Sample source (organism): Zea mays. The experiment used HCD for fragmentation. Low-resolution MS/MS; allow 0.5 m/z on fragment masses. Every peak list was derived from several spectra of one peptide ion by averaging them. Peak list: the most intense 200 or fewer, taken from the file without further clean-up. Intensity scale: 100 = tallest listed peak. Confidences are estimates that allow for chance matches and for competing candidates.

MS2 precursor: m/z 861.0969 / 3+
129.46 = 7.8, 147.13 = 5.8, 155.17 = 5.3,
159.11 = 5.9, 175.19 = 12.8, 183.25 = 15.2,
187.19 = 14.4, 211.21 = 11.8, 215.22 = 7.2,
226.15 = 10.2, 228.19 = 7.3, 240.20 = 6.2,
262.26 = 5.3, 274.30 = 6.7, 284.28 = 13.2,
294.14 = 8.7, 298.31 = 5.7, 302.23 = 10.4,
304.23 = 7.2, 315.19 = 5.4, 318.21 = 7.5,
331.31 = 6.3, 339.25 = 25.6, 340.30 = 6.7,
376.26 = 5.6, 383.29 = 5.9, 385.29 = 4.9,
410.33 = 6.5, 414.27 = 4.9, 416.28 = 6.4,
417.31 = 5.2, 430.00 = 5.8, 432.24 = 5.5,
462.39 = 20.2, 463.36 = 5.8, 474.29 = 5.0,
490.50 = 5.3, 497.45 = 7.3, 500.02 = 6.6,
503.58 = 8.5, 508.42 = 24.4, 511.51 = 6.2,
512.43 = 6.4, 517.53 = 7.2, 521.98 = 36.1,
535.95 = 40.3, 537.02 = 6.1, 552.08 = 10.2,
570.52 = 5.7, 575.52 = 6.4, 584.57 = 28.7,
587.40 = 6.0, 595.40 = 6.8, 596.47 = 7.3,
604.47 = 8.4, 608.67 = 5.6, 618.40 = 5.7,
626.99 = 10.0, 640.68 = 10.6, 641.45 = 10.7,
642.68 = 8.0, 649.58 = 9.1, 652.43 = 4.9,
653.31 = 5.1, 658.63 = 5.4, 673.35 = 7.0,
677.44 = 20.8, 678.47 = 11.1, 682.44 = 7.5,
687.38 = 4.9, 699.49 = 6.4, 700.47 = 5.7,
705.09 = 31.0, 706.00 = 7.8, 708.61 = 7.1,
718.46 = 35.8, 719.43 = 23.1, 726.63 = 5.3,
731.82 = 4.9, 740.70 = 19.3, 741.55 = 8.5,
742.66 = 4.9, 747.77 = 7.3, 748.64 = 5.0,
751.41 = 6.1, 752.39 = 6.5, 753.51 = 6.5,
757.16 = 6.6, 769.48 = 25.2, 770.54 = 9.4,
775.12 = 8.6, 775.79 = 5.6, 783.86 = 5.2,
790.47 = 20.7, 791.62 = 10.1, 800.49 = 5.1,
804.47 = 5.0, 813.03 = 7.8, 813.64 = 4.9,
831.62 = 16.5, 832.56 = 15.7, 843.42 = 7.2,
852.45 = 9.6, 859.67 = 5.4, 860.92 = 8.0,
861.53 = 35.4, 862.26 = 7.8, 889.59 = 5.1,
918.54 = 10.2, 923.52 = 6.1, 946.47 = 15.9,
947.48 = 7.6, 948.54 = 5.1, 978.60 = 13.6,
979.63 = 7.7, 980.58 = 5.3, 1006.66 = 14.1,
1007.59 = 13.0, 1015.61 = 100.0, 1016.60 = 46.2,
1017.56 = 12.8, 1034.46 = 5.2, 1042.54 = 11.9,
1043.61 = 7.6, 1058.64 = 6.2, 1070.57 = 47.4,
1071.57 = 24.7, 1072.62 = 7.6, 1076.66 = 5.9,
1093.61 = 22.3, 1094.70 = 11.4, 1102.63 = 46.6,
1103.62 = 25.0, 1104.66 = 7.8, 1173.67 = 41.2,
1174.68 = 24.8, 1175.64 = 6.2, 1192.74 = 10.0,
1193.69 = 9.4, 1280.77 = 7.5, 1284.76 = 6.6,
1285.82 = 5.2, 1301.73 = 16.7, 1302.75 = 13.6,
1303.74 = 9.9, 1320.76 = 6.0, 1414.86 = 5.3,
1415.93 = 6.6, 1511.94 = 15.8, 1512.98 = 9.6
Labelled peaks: 175.19: y1+ +R | 274.30: y2+ +V | 416.28: y4+ +AA | 677.44: y6+ +C(+57.02)T | 339.25: y6++ | 790.47: y7+ +L | 918.54: y8+ +Q | 1015.61: y9+ +P | 508.42: y9++ | 1102.63: y10+ +S | 552.08: y10++ | 1173.67: y11+ +A | 1301.73: y12+ +Q | 1414.86: y13+ +L | 1511.94: y14+ +P | 304.23: b2+ +M(+15.99)R | 595.40: b5+ +PGH | 682.44: b6+ +S | 769.48: b7+ +S | 923.52: b9+ +PG | 462.39: b9++ | 1070.57: b10+ +F | 535.95: b10++ | 584.57: b11++ +P | 1280.77: b12+ +L | 705.09: b13++ +Q | 383.29: b3-H2O+ | 751.41: b7-H2O+ | 752.39: b7-NH3+ | 775.12: b15-H2O++ | 1042.54: a10+ | 678.47: y6+ 13C | 770.54: b7+ 13C | 791.62: y7+ 13C | 1016.60: y9+ 13C | 1071.57: b10+ 13C | 1103.62: y10+ 13C | 1174.68: y11+ 13C | 1302.75: y12+ 13C | 1512.98: y14+ 13C
Possible sequences:
1) M(+15.99)RPGHSSPGFPLQASPQLC(+57.02)TAAVR (very strong, 99%)
Calculated mass: 2580.2689 Da
Share of listed intensity explained: 46%
Cleavages seen: 17 of 23
Order taken from the database: M1-R2, P3-H5, P8-G9, C19-T20